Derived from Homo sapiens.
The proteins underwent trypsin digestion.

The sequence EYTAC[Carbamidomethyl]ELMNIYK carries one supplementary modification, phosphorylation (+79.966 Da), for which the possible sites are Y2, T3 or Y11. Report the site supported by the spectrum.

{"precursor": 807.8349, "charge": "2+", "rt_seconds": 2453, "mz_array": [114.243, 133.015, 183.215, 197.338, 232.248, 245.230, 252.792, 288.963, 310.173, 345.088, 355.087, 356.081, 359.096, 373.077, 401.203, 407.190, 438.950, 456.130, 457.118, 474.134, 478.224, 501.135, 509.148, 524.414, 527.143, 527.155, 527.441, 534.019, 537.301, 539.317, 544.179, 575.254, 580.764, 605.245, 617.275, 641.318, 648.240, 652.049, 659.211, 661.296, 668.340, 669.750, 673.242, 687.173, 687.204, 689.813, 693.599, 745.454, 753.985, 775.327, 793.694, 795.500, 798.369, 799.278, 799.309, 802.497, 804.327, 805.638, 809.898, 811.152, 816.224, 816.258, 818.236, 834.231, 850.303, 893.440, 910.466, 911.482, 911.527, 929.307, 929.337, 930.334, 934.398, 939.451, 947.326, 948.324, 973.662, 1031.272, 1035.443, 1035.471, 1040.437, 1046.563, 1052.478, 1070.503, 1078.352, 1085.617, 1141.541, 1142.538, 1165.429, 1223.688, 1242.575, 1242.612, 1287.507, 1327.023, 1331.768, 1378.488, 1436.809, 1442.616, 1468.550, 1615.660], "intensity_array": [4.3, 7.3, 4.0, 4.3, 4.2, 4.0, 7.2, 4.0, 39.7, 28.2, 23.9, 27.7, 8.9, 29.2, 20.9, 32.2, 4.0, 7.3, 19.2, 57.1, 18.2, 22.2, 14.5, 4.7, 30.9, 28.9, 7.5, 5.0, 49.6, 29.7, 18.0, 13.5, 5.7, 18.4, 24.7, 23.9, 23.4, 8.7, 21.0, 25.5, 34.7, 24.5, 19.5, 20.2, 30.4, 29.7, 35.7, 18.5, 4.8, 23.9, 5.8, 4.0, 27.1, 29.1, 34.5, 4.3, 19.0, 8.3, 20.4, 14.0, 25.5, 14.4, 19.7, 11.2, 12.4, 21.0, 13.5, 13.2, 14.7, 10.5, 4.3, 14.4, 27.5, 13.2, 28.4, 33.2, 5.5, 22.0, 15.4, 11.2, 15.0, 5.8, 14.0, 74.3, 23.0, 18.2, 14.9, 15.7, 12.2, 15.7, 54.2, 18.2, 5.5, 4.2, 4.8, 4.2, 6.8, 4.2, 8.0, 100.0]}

So it is Y2: EY[Phospho]TAC[Carbamidomethyl]ELMNIYK. Y2, not T3, is consistent with b2+ at 373.077 and y10+ at 1242.575. Checked against b3+ at 474.134, y8+ at 1070.503 and y10+ at 1242.575: Y2 fits, no fit for Y11.

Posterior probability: 0.99
Annotated peaks:
| m/z | ion |
|---|---|
| 310.173 | y2+ |
| 345.088 | a2+ |
| 373.077 | b2+ |
| 474.134 | b3+ |
| 527.155 | b4-H2O+ |
| 537.301 | y4+ |
| 668.340 | y5+ |
| 687.173 | b5-H2O+ |
| 799.309 | precursor-NH3++ |
| 816.224 | b6-H2O+ |
| 834.231 | b6+ |
| 893.440 | y7-NH3+ |
| 910.466 | y7+ |
| 929.307 | b7-H2O+ |
| 947.326 | b7+ |
| 948.324 | b7+ isotope |
| 1052.478 | y8-H2O+ |
| 1070.503 | y8+ |
| 1078.352 | b8+ |
| 1141.541 | y9+ |
| 1142.538 | y9+ isotope |
| 1242.575 | y10+ |
| 1468.550 | b11+ |